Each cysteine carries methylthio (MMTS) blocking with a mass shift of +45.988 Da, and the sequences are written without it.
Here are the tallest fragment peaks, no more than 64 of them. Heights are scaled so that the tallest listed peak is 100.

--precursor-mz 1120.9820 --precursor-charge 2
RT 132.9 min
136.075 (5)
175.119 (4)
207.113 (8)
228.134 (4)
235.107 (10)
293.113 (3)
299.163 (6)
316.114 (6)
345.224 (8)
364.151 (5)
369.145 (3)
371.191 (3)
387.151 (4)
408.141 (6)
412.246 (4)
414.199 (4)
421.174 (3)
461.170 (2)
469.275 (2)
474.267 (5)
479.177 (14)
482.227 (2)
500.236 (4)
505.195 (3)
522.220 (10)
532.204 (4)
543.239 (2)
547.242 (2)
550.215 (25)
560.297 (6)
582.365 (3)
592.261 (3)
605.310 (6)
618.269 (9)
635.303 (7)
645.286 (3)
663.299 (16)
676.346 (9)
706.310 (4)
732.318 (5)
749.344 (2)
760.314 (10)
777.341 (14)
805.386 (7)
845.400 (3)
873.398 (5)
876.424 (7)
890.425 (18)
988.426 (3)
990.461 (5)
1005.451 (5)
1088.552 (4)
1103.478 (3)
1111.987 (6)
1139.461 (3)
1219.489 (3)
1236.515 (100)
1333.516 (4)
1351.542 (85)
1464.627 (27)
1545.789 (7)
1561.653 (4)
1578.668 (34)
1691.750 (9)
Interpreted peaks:
y11+ 1236.515
y12+ 1351.542
y14+ 1578.668
y13+ 1464.627
b5+ 550.215
b8+ 890.425
b6+ 663.299
b4+ 479.177
b7+ 777.341
b2+ 235.107
a5+ 522.220
b7-NH3+ 760.314
y6+ 676.346
y15+ 1691.750
y3+ 345.224
a2+ 207.113
y7+ 805.386
a6+ 635.303
y8+ 876.424
int. EDA 316.114
int. YED 408.141
y5+ 605.310
parent-H2O++ 1111.987
y4+ 474.267
y9+ 990.461
b9+ 1005.451
b8-NH3+ 873.398
b3+ 364.151
imm. Y 136.075
int. LN 228.134
y1+ 175.119
int. DALN 414.199
b5-H2O+ 532.204
y14-NH3+ 1561.653
int. YE 293.113
b6-H2O+ 645.286
b9-NH3+ 988.426
y10+ 1139.461
y11-NH3+ 1219.489
b4-H2O+ 461.170
a7+ 749.344
Top candidate: AYEDALNIDPCNAEAMEGLR
Confidence in the match: 99%
Modifications: only the fixed ones; Molecular formula: C92H145N25O34S3; Bond coverage: 17 of 19; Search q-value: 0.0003; Neutral mass: 2239.949 Da; Residues whose order the peaks leave open: A1-Y2, G18-L19

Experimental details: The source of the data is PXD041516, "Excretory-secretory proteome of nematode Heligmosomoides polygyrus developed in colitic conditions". The sample was prepared from Heligmosomoides polygyrus bakeri. The sample: material: excretory-secretory products; time: L4 stage (6 days post infection). Digestion enzyme: trypsin. MS used: LTQ Orbitrap Elite.